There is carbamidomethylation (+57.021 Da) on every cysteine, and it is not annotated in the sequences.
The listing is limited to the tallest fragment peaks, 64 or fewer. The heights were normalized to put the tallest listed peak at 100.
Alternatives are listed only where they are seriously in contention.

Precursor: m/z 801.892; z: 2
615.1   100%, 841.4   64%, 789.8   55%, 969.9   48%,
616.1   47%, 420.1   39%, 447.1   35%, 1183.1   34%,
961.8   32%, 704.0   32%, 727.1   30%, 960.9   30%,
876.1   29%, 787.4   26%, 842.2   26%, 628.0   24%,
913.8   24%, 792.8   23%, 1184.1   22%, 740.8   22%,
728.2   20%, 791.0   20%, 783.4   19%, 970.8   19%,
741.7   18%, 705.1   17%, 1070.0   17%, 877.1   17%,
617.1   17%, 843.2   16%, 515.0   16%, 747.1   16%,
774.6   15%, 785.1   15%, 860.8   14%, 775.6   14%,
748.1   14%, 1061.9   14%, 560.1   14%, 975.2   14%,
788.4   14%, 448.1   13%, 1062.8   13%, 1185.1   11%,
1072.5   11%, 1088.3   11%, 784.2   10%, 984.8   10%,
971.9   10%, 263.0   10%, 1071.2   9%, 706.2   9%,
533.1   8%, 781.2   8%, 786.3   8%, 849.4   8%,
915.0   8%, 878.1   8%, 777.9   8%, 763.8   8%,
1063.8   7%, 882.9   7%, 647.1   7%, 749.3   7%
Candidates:
* [Formyl]-EDLELVEDVLDSAK	90%
Mods: formylation on the N-terminus | Observed mass: 1601.769 Da | Residues whose order the peaks leave open: E1-E4, D8-V9, D11-K14
Identified fragments: 420.1 is y4, 533.1 is y5 +L, 747.1 is y7 +DV, 975.2 is y9 +VE, 1088.3 is y10 +L, 515.0 is b4, 628.0 is b5 +L, 727.1 is b6 +V, 615.1 is y6-NH3, 792.8 is prec-H2O(2+), 616.1 is y6-NH3 isotope

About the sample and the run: Proteins were proteolysed with trypsin. Fragmentation mode: CID. Fragments were measured at unit resolution, so match them within 0.5 m/z.